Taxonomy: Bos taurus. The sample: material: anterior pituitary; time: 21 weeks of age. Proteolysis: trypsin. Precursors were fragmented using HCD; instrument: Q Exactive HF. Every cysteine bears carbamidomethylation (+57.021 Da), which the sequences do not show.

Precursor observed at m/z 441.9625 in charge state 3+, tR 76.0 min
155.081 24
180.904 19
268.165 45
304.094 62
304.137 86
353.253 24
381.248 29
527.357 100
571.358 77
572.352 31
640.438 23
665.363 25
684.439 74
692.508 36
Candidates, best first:
- RITSLILPGIIK [90%]
PTMs: none
Matched intensity: 57%
Bond coverage: 3 of 11
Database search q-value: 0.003
Protein: Guanylate cyclase soluble subunit alpha-1 (GUCY1A1, P19687)
Taxon: Bos taurus
Order taken from the database: R1-L5, P8-K12
Peak annotations: 155.081 [internal PG] | 268.165 [internal LPG] | 381.248 [internal ILPG] | 527.357 [y(5)] | 571.358 [b(5)] | 640.438 [y(6)] | 684.439 [b(6)]